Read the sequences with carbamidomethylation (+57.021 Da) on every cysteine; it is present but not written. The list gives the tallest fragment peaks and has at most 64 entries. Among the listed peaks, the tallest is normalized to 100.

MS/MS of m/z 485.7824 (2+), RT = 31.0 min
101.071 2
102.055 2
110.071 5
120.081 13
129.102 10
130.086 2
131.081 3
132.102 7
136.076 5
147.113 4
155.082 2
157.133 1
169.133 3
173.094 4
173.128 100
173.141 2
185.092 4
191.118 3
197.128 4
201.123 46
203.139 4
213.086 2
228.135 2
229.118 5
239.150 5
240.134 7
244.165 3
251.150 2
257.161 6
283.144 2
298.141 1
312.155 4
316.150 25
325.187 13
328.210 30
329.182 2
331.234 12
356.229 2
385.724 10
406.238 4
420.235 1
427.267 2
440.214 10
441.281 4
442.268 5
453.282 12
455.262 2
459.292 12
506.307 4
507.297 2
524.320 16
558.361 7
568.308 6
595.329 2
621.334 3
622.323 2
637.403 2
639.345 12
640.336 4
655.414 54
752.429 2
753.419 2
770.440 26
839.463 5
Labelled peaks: 132.102 (y1 +L); 203.139 (y2 +A); 331.234 (y3 +K); 459.292 (y4 +Q); 558.361 (y5 +V); 655.414 (y6 +P); 328.210 (y6++); 770.440 (y7 +D); 385.724 (y7++); 442.268 (y8++ +L); 201.123 (b2 +SL); 316.150 (b3 +D); 640.336 (b6 +PVQ); 839.463 (b8 +KA); 420.235 (b8++); 441.281 (y4-H2O); 752.429 (y7-H2O); 753.419 (y7-NH3); 298.141 (b3-H2O); 622.323 (b6-H2O); 173.128 (a2); 169.133 (int PV-CO); 185.092 (int DP-CO); 197.128 (int PV); 213.086 (int DP); 228.135 (int VQ); 229.118 (int LD); 257.161 (int QK); 312.155 (int DPV); 325.187 (int PVQ); 356.229 (int VQK); 427.267 (int VQKA); 440.214 (int DPVQ); 453.282 (int PVQK); 524.320 (int PVQKA); 101.071 (imm(Q))
Candidates, best first: {"SLDPVQKAL": "99%"}
Precursor error: +0.8 ppm; Cleavages seen: 8 of 8; Peptide ends: one end was not made by the enzyme; Order not shown by the fragments: none

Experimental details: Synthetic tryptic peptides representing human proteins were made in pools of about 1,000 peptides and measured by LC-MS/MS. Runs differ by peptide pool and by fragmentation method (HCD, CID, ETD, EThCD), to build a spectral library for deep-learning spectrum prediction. Recorded for this sample: run type: standard; material: synthetic tryptic peptide pool. Note that the data were acquired on Orbitrap Fusion ETD with HCD fragmentation. No biological sample was used; the peptides were synthesised.